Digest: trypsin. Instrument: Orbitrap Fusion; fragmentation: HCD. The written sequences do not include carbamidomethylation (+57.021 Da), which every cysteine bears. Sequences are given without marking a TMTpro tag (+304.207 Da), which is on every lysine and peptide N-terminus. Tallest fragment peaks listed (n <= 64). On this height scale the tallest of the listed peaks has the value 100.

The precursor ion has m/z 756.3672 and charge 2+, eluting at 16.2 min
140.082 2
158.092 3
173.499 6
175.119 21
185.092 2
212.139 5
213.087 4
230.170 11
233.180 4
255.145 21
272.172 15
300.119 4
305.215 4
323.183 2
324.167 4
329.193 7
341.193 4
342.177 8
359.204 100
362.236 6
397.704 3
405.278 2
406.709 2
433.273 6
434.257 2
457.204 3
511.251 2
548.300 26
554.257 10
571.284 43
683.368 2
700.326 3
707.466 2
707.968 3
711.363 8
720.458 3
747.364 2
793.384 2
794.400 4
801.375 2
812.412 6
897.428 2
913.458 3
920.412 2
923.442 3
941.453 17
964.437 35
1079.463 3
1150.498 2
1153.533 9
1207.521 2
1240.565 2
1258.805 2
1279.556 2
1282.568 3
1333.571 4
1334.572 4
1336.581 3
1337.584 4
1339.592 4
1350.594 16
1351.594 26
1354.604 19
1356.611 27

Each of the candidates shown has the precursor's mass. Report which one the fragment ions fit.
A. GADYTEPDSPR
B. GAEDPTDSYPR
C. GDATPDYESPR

GADYTEPDSPR, option A.

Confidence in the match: very strong, 99%
Peak annotations: {"y1+": 175.119, "y2+": 272.172, "y3+": 359.204, "y5+": 571.284, "y6+": 700.326, "y7+": 801.375, "y8+": 964.437, "y9+": 1079.463, "y10+": 1150.498, "b1+": 362.236, "b2+": 433.273, "b3+": 548.300, "b4+": 711.363, "b5+": 812.412, "b6+": 941.453, "b8+": 1153.533, "b9+": 1240.565, "y1-NH3+": 158.092, "y2-NH3+": 255.145, "y3-H2O+": 341.193, "y3-NH3+": 342.177, "y4-NH3+": 457.204, "y5-NH3+": 554.257, "b5-H2O+": 794.400, "b6-H2O+": 923.442, "a2+": 405.278, "a4+": 683.368, "a6+": 913.458, "precursor-H2O++": 747.364, "SP internal": 185.092, "PD internal": 213.087, "PDS internal": 300.119, "cleaved tag": 305.215}